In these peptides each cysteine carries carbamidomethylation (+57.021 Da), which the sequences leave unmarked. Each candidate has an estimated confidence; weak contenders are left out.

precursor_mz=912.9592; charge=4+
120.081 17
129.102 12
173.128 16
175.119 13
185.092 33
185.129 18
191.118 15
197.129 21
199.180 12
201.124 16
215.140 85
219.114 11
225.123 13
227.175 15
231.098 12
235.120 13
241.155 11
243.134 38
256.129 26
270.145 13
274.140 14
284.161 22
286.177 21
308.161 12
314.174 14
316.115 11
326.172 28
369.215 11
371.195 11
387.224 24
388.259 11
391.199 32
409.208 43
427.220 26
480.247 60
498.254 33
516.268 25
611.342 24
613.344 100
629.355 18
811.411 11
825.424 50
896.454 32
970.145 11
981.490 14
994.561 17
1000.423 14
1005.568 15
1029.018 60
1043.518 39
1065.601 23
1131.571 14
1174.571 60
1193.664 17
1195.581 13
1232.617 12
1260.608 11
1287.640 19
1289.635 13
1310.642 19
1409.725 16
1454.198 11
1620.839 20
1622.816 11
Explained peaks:
- y1, 175.119
- y5, 613.344
- y7, 825.424
- y8, 896.454
- y9, 1043.518
- y10, 1174.571
- y11, 1287.640
- y14, 1620.839
- y18^2, 1029.018
- y21^2, 1195.581
- y23^2, 1310.642
- y26^2, 1454.198
- b2, 243.134
- b5, 516.268
- b6, 629.355
- b2-18, 225.123
- b3-18, 326.172
- b4-18, 427.220
- b5-18, 498.254
- b6-18, 611.342
- a2, 215.140
- int IS-28, 173.128
- int AI, 185.129
- int FA-28, 191.118
- int PV, 197.129
- int II-28, 199.180
- int IS, 201.124
- int FA, 219.114
- int II, 227.175
- int TE, 231.098
- int PH, 235.120
- int TTA-18, 256.129
- int TTA, 274.140
- int TAI, 286.177
- int EEG, 316.115
- int LTTA, 387.224
- imm. F, 120.081
Candidate: ELTTAIISTVTEEGFPHAMPVHLMFAPDHSTIR
Estimated probability: 0.90
Chemical formula: C163H254N42O49S2 | Monoisotopic mass: 3647.8116 Da | Mass error: -1.1 ppm | Matched intensity: 67% | Bond coverage: 15 of 32 | Neutral mass: 3647.808 Da

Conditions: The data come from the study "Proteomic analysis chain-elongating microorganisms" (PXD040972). The sample: organism: Clostridium kluyveri-dominated enrichment culture; material: cell pellet; medium: mineral medium. Cleaved with trypsin. Mass spectrometer: Q Exactive. Fragmentation method: HCD.